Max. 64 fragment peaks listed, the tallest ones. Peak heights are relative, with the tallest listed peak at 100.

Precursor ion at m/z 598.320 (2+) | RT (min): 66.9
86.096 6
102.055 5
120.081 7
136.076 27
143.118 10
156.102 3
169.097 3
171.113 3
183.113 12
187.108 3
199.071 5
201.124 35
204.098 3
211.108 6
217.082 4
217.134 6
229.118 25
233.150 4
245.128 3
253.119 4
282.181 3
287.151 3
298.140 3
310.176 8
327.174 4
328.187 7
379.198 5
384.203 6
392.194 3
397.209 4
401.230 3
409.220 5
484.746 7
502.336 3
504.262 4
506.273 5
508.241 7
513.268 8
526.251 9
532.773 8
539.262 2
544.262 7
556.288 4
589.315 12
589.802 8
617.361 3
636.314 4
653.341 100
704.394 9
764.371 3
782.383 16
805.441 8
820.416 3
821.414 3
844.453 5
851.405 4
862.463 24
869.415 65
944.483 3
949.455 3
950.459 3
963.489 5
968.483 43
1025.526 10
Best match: GLYGTSDRLTL
Certainty: 99%
Also possible: none found
Formula: C52H86N14O18 | Monoisotopic mass: 1194.6245 Da | Cleavages seen: 8 of 10 | From protein: F-box/LRR-repeat protein 6 (FBXL6, Q8N531)
Matched peaks: 136.076 is Y immonium | 862.463 is y8 | 589.315 is parent-H2O²⁺ | 1025.526 is y9 | 143.118 is a2 | 704.394 is y6 | 513.268 is y9²⁺ | 532.773 is b10²⁺ | 805.441 is y7 | 589.802 is parent-NH3²⁺ | 86.096 is L/I immonium | 844.453 is y8-H2O | 963.489 is b9 | 233.150 is y2 | 504.262 is y9-H2O²⁺ | 171.113 is b2 | 502.336 is y4 | 617.361 is y5
Likely co-fragmented peptide: EVVSEPFRSF, 2+, precursor 598.80. Ions: 229.118 is b2 | 253.119 is y2 | 328.187 is b3 | 409.220 is y3 | 544.262 is b5 | 556.288 is y4 | 653.341 is y5 | 782.383 is y6 | 869.415 is y7 | 944.483 is b8 | 968.483 is y8

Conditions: The biological material was derived from Homo sapiens. Recorded for this sample: run type: fraction series; strain: SK-N-MC expressing HLA-A*02:01; material: cells; health: Ewing sarcoma; treatment: interferon gamma; dose: 100 IU/mL; time: 24 h; extract: HLA class I peptides (bb7.2 immunoprecipitation); fraction: 2. There was no protease digestion in this experiment. Acquisition details: instrument Orbitrap Fusion, fragmentation HCD.